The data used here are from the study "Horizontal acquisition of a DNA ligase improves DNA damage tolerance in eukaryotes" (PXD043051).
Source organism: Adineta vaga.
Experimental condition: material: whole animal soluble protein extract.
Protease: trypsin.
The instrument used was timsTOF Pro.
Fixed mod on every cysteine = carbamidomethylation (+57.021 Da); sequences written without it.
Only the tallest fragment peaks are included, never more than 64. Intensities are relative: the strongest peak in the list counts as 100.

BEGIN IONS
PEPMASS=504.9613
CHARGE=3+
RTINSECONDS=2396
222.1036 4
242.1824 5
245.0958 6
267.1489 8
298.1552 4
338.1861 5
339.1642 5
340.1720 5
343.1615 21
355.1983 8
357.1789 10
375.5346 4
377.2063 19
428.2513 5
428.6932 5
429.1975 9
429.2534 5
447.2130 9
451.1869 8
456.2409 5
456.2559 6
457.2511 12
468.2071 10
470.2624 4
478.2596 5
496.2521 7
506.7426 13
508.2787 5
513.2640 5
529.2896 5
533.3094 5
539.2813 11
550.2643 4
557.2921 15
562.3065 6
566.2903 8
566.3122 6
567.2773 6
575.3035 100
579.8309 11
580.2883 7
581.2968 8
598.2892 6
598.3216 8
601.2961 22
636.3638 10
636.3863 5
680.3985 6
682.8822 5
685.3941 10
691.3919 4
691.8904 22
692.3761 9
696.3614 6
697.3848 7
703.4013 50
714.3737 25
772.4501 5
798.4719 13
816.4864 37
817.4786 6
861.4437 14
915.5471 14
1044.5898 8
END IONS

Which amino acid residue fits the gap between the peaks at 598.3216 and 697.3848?
Spacing 99.0632 -> valine (V), residue mass 99.0684.

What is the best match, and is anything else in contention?
LQLNEVIKPTTEK (0.99)

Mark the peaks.
343.16,int(NEV)
357.18,int(LNE)
377.21,y3
428.25,int(KPTT)
429.20,int(PTTE)
478.26,y4
557.29,y5-18
575.30,y5
579.83,y10^2
581.30,b5-17
598.32,b5
636.36,y11^2
685.39,y6-18
691.39,y12-18^2
691.89,y12-17^2
697.38,b6
703.40,y6
798.47,y7-18
816.49,y7
915.55,y8
1044.59,y9

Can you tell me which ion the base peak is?
Peak m/z 575.3035 -> y5: the last 5 residues (PTTEK), charge 1+.

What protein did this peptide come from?
Uncharacterized protein (XAT740_LOCUS22985, A0A814VIQ7, Adineta ricciae), residues 1215 to 1227; it is shared, with other genes numbering 4.

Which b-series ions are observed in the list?
b5 and b6.

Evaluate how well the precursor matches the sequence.
The theoretical value, m/z 504.9592, yields a relative error of +4.1 ppm.